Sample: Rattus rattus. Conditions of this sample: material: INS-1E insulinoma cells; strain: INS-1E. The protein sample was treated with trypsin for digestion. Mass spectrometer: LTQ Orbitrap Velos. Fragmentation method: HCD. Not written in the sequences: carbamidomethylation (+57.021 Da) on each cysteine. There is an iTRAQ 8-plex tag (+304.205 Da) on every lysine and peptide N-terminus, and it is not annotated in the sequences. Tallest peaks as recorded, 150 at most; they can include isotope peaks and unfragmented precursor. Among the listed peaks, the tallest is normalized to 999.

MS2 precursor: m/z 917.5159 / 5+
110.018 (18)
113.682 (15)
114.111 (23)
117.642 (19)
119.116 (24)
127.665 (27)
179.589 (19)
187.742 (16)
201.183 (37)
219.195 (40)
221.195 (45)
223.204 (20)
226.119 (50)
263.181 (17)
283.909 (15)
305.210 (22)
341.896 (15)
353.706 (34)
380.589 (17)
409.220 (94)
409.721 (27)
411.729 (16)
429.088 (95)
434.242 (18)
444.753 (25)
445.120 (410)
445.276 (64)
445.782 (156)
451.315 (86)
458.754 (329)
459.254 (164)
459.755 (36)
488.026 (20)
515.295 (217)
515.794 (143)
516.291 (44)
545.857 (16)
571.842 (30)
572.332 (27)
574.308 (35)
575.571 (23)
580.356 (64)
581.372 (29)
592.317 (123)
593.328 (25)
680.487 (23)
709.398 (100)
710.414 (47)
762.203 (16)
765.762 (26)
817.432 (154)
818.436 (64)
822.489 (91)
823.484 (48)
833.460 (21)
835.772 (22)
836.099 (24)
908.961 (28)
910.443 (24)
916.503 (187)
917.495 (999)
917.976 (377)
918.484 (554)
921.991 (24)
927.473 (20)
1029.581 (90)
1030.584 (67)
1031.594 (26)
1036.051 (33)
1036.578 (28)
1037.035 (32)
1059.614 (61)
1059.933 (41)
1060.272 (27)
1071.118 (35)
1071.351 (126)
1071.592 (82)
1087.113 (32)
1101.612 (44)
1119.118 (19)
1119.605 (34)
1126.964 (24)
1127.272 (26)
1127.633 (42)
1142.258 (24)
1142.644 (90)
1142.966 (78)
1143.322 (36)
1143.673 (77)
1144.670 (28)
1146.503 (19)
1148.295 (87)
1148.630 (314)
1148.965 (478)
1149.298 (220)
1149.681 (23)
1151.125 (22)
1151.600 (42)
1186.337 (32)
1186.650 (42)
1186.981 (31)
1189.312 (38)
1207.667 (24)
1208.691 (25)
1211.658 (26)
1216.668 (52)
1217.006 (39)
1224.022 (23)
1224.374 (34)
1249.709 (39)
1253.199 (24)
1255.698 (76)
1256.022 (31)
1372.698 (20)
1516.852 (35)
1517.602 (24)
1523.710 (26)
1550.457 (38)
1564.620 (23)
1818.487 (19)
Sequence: ESAPQVLLPEEEKIIVEETKSNGQTVIEEK
P(correct): 0.90
Modifications: only the fixed ones; Share of listed intensity explained: 15%; Bond coverage: 11 of 29; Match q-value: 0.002; Measured neutral mass: 4582.543 Da
Matched peaks: b5 (817.432); b3 (592.317); y3 (709.398); y4 (822.489); b8 (1142.644); b7 (1029.581); y1 (451.315); b7 iso1 (1030.584); y2 (580.356); b5 iso1 (818.436); y4 iso1 (823.484); y3 iso1 (710.414); b3-18 (574.308); y13^2+ (1036.051); b7 iso2 (1031.594); y8 iso1 (1208.691); b3 iso1 (593.328); reporter (119.116); y8 (1207.667); reporter (114.111); whole tag (305.210); b1 (434.242)